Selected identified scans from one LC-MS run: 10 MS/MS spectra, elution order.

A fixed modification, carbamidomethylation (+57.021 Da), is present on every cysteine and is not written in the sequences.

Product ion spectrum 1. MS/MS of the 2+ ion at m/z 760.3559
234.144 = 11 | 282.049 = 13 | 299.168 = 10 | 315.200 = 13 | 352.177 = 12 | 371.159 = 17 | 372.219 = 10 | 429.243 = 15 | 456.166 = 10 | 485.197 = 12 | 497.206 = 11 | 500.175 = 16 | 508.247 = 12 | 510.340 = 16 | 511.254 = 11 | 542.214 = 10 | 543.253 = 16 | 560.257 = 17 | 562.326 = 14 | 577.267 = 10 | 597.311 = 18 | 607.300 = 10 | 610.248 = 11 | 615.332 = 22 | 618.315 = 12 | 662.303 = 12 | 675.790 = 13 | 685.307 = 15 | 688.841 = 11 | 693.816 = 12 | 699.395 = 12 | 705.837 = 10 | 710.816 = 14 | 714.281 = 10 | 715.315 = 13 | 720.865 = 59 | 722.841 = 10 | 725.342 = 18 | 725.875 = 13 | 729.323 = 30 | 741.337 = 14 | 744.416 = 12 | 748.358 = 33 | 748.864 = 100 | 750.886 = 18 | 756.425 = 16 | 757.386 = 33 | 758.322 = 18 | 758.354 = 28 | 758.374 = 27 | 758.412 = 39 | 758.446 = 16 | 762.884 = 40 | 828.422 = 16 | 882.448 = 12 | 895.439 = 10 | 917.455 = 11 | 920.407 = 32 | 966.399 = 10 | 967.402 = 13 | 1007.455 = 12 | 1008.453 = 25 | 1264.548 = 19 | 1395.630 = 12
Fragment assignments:
234.14  y2 +SK
610.25  y5 +TDC
920.41  y9
1007.46  y10 +S
1264.55  y13 +GAE
710.82  y15 2+ +GV
Sequences that fit:
#1 VGVGAESPAAATDCSK - 0.90
Mods: only the fixed ones
Elemental formula: C61H102N18O25S
Precursor mass error: -0.8 ppm
Explained intensity: 9%

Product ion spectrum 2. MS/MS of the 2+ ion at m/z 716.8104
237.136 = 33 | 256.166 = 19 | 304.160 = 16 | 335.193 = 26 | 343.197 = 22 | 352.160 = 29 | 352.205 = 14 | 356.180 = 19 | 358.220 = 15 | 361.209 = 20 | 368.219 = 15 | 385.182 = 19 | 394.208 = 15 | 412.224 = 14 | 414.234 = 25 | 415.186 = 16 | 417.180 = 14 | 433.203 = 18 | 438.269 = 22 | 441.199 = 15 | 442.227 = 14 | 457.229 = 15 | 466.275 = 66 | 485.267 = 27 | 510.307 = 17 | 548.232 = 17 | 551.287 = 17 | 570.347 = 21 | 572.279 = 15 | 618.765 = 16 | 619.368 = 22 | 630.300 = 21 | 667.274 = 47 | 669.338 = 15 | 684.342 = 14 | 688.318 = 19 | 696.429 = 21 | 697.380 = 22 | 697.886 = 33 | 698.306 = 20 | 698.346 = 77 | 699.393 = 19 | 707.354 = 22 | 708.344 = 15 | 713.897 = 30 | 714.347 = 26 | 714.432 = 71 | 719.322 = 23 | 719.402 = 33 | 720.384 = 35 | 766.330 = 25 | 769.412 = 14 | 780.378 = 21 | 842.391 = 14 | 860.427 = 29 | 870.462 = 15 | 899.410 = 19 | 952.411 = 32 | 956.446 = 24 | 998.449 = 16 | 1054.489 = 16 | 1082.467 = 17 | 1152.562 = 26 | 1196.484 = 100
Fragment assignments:
304.16  y2 +ER
433.20  y3 +E
548.23  y4 +D
766.33  y6 +FA
952.41  y7 +W
1196.48  y9 +DE
237.14  b2 +VH
352.16  b3 +D
667.27  b5 +EW
415.19  y3-H2O
Sequences that fit:
#1 VHDEWFADEER - 0.99
Mods: none
Elemental formula: C63H85N17O22
Precursor mass error: +0.5 ppm
Explained intensity: 21%

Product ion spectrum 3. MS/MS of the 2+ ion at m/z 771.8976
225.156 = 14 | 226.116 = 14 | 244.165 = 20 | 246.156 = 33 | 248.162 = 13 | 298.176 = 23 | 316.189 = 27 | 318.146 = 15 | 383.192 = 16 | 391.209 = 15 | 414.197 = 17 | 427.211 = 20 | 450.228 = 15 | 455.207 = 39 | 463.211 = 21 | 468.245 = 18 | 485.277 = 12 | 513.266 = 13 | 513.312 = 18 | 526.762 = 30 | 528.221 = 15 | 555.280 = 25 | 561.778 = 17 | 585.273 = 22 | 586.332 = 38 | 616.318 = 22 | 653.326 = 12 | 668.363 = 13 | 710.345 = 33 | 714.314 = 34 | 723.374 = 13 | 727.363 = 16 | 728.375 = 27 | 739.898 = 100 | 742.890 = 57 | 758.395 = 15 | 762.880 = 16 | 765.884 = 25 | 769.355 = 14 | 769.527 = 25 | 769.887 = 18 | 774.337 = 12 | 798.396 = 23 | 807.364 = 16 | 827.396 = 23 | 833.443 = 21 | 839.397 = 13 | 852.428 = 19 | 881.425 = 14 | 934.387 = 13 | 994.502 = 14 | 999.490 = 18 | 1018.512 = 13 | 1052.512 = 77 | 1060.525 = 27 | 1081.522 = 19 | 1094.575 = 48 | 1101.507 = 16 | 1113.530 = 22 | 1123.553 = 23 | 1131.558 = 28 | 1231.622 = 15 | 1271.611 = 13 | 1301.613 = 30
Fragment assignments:
653.33  y5
710.35  y6 +G
839.40  y7 +E
1081.52  y9 +EL
1301.61  y11 +GY
833.44  b7
225.16  b2-NH3
739.90  precursor-CH4SO 2+
762.88  precursor-H2O 2+
Sequences that fit:
#1 KLGYELEGPYM(ox)VK - 0.90
Mods: oxidation on M11
Elemental formula: C71H111N15O21S
Precursor mass error: +0.4 ppm
Explained intensity: 18%

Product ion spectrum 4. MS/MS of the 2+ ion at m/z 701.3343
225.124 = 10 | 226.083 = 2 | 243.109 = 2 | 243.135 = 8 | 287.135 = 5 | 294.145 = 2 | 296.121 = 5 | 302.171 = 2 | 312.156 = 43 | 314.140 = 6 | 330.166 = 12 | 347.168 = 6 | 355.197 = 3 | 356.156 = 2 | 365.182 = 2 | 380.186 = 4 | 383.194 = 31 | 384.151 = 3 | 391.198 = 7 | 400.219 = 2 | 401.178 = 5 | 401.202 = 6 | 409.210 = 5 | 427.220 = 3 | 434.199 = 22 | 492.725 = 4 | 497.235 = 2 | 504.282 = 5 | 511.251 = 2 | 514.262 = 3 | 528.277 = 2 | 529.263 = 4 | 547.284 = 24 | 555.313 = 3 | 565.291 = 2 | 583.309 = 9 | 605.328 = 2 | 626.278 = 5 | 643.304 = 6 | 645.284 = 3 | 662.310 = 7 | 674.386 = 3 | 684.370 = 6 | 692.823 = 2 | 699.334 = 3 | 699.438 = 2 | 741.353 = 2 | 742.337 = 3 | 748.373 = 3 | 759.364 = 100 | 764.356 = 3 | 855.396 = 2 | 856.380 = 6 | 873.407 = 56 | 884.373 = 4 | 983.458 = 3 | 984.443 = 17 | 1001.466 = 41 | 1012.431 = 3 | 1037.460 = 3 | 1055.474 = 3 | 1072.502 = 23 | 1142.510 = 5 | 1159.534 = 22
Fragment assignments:
347.17  y3 +GDR
434.20  y4 +S
547.28  y5 +I
662.31  y6 +D
759.36  y7 +P
380.19  y7 2+
873.41  y8 +N
1001.47  y9 +Q
1072.50  y10 +A
1159.53  y11 +S
243.14  b2 +(ac)-SI
330.17  b3 +S
401.20  b4 +A
529.26  b5 +Q
643.30  b6 +N
645.28  y6-NH3
741.35  y7-H2O
742.34  y7-NH3
856.38  y8-NH3
983.46  y9-H2O
984.44  y9-NH3
492.73  y9-NH3 2+
1055.47  y10-NH3
1142.51  y11-NH3
225.12  b2-H2O
312.16  b3-H2O
383.19  b4-H2O
511.25  b5-H2O
626.28  b6-NH3
302.17  a3
692.82  precursor-NH3 2+
243.11  int QN
287.14  int SAQ
400.22  int ISAQ
401.18  int SAQN
Sequences that fit:
#1 (ac)-SISAQNPDISGDR - 0.99
Mods: acetylation on the N-terminus
Elemental formula: C56H92N18O24
Precursor mass error: +0.6 ppm
Explained intensity: 84%

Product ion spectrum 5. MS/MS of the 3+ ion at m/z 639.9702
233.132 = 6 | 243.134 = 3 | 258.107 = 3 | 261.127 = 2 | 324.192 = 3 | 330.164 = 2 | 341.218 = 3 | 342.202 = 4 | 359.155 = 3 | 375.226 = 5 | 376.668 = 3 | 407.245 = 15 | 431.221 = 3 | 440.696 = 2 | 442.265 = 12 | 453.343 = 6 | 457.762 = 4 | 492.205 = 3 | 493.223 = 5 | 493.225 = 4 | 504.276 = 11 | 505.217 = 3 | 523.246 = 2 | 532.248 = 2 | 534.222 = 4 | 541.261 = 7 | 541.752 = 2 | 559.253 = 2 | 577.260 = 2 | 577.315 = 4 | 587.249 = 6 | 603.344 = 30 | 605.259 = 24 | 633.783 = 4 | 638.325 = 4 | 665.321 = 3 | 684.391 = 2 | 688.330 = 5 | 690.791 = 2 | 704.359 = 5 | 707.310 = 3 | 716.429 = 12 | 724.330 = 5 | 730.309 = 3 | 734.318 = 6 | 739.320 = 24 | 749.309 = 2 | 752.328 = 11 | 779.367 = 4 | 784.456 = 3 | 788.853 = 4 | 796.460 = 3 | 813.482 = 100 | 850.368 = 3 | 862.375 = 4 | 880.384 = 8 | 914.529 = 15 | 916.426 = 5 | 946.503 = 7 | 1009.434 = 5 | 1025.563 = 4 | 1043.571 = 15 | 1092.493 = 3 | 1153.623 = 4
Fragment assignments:
665.32  y5
779.37  y6 +N
916.43  y7 +H
532.25  y8 2+ +F
690.79  y11 2+ +DSD
739.32  y12 2+ +P
788.85  y13 2+ +V
243.13  b2 +EI
342.20  b3 +V
523.25  y8-H2O 2+
730.31  y12-H2O 2+
324.19  b3-H2O
Sequences that fit:
#1 EIVVPDSDFHNFDLDR - 0.90
Mods: none
Elemental formula: C85H124N22O29
Precursor mass error: -0.9 ppm
Explained intensity: 13%

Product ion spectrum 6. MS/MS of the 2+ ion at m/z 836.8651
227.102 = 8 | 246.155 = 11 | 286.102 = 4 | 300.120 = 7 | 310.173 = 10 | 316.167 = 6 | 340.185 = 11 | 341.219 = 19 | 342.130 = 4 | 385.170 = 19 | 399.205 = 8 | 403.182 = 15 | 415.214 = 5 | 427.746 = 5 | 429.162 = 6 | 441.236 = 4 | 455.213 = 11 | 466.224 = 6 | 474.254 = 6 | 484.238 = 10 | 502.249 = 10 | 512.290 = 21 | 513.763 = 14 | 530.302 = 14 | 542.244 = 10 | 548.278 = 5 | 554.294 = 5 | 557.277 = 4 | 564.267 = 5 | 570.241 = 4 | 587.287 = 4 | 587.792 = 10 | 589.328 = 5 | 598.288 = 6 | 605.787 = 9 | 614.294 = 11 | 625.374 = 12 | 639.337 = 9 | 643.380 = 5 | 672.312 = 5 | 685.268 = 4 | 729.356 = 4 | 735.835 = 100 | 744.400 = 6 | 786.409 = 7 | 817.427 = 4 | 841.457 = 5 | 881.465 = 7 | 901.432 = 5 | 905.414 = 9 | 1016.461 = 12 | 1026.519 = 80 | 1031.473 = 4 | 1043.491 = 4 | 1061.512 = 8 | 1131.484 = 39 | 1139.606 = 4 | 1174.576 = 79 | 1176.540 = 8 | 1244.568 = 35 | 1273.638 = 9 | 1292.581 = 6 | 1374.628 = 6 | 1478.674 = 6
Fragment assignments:
310.17  y2 +YK
639.34  y5 +SEI
786.41  y6 +F
901.43  y7 +D
1016.46  y8 +D
1131.48  y9 +D
1244.57  y10 +L
735.84  y12 2+ +PE
300.12  b3 +SDP
429.16  b4 +E
542.24  b5 +L
340.19  int PEL
342.13  int DPE
455.21  int DPEL
570.24  int PELDD
685.27  int PELDDD
Sequences that fit:
#1 SDPELDDDFSEIYK - 0.99
Mods: none
Elemental formula: C73H105N15O30
Precursor mass error: +0.3 ppm
Explained intensity: 34%

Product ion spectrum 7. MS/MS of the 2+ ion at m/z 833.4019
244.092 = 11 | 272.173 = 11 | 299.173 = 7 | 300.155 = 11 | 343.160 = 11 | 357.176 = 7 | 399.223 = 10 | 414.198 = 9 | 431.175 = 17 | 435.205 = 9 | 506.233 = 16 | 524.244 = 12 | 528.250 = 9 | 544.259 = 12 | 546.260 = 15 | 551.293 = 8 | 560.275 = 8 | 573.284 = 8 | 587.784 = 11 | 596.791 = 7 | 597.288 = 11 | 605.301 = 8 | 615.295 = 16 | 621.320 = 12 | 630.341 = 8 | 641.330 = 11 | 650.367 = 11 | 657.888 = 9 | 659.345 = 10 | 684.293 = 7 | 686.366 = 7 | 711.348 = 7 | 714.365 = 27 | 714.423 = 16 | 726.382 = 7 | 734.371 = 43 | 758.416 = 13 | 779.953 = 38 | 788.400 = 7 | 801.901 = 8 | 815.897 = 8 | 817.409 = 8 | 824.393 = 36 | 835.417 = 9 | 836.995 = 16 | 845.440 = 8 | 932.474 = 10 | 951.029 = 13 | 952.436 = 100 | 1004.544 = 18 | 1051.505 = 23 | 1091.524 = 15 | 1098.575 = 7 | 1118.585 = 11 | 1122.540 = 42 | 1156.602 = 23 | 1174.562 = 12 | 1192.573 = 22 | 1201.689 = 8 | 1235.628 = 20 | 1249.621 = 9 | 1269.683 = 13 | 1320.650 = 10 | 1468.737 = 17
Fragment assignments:
952.44  y8
1051.51  y9 +V
1122.54  y10 +A
1235.63  y11 +L
431.18  b3 +M(ox)PW
544.26  b4 +L
615.30  b5 +A
714.37  b6 +V
1174.56  b10
597.29  b5-H2O
650.37  b6-CH4SO
686.37  a6
824.39  precursor-H2O 2+
Sequences that fit:
#1 M(ox)PWLAVPFTDSETR - 0.90
Mods: oxidation on M1
Elemental formula: C75H112N18O23S
Precursor mass error: +1.4 ppm
Explained intensity: 35%

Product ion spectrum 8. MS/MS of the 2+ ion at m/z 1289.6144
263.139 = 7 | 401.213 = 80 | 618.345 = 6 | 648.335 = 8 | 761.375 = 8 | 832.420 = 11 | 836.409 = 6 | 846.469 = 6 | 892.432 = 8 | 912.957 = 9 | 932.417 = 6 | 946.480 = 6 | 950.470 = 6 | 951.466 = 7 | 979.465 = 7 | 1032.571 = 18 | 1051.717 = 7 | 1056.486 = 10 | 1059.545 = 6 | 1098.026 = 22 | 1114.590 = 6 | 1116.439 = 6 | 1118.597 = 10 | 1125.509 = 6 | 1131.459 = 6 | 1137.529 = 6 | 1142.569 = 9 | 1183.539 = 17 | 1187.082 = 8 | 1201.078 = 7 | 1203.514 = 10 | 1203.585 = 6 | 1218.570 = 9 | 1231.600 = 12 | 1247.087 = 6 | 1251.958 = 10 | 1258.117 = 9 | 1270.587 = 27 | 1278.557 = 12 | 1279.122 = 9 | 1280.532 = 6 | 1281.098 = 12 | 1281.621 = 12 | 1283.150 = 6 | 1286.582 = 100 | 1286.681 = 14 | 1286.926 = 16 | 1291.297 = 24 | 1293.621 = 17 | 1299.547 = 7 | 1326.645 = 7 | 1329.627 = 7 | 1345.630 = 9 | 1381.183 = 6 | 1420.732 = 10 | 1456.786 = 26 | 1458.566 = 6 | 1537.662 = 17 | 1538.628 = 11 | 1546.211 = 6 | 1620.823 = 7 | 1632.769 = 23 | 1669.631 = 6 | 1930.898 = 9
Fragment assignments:
401.21  y3 +PER
761.38  y7
832.42  y8 +A
1930.90  y19
1183.54  y23 2+
648.34  b6
1142.57  b10
1632.77  b16
1125.51  b10-NH3
1329.63  b12-NH3
1281.10  precursor-NH3 2+
Sequences that fit:
#1 VLSYANPFSYFGGGTANASSSVPER - 0.90
Mods: none
Elemental formula: C115H168N30O38
Precursor mass error: +0.3 ppm
Explained intensity: 24%

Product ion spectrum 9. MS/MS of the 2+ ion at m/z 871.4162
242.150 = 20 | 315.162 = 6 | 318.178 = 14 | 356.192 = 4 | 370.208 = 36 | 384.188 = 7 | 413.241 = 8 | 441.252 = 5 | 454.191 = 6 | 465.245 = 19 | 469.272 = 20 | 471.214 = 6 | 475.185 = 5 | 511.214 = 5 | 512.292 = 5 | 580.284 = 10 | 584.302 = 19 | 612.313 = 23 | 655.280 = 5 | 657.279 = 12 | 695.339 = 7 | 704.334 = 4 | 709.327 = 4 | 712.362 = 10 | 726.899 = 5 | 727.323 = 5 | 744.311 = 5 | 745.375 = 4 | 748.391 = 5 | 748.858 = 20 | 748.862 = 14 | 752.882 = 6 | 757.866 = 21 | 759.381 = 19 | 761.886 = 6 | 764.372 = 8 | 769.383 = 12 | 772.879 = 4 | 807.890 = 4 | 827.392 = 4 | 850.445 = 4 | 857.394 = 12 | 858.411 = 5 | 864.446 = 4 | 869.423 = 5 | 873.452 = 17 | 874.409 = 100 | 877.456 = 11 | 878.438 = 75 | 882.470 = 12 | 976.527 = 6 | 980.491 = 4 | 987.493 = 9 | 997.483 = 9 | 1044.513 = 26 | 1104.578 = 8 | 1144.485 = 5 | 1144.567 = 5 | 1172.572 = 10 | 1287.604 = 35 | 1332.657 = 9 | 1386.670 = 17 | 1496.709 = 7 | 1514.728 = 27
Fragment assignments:
441.25  y3 +FFK
512.29  y4 +A
764.37  y6 +HD
877.46  y7 +L
976.53  y8 +V
1104.58  y9 +Q
748.39  y12 2+ +IDY
475.19  b4
Sequences that fit:
#1 MDIDYQVLHDAFFK - 0.90
Mods: none
Elemental formula: C81H116N18O23S
Precursor mass error: -0.2 ppm
Explained intensity: 7%

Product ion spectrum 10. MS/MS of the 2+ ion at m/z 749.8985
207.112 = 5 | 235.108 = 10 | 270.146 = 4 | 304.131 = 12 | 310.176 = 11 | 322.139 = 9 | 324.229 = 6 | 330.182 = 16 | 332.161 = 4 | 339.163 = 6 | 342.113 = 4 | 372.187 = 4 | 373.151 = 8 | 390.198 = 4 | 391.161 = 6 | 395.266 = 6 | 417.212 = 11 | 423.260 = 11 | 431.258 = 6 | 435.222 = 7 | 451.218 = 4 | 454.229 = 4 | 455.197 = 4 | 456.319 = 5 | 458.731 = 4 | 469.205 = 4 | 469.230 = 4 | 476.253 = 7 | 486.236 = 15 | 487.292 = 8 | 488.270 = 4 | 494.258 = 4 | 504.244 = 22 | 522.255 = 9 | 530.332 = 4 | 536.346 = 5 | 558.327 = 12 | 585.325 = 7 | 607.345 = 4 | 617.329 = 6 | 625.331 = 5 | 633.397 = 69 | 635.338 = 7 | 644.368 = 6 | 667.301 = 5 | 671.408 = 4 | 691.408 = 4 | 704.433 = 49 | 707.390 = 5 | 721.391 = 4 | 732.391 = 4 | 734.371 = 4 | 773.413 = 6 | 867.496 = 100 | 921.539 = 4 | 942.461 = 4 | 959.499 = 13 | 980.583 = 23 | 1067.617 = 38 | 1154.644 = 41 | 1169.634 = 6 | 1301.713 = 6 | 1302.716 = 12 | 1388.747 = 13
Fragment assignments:
431.26  y4
644.37  y6 +VN
773.41  y7 +E
959.50  y8 +W
1169.63  y10 +PL
585.33  y10 2+
942.46  y8-NH3
Sequences that fit:
#1 DLTPLWEVNLNGK - 0.90
Mods: none
Elemental formula: C68H107N17O21
Precursor mass error: -0.2 ppm
Explained intensity: 7%

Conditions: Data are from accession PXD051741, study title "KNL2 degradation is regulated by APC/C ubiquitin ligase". Sample species: Arabidopsis thaliana. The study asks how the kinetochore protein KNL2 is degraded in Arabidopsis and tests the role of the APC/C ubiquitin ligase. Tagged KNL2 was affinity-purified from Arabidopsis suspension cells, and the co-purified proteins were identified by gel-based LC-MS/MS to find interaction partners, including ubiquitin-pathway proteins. The proteins were cleaved with trypsin. Mass spectrometer used: maXis.